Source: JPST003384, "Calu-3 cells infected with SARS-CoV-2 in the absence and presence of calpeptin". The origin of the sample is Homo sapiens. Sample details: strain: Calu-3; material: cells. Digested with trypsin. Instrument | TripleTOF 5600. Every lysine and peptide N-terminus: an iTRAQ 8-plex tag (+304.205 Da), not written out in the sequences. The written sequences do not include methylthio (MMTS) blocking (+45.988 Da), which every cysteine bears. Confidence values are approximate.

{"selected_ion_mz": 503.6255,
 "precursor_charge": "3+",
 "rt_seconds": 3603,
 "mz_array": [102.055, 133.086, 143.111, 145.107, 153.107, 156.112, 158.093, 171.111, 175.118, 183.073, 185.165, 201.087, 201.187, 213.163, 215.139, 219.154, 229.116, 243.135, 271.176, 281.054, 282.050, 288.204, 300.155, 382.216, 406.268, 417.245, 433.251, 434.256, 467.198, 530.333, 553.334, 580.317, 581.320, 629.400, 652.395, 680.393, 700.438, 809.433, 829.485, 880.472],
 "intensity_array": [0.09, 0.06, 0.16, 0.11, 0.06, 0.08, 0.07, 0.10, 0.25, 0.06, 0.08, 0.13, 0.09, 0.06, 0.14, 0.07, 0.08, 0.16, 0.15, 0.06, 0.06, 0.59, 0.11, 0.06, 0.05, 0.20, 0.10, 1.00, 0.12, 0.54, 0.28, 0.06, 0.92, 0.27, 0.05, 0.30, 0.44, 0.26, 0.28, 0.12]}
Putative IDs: {"EFVEAVLELR": 0.99}
Modifications: only the fixed ones; Calculated mass: 1507.8553 Da; Precursor mass error: -0.4 ppm; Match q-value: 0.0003; From protein: Core histone macro-H2A.1 (MACROH2A1, O75367); Residues: 237-246
Fragment annotation:
102.055,E immonium
158.093,y1-NH3
171.111,int(AV)
175.118,y1
201.087,int(EA)
215.139,int(LE-CO)
243.135,int(LE)
271.176,y2-NH3
288.204,y2
300.155,int(VEA)
406.268,a1
417.245,y3
434.256,b1
530.333,y4
553.334,a2
581.320,b2
629.400,y5
652.395,a3
680.393,b3
700.438,y6
809.433,b4
829.485,y7
880.472,b5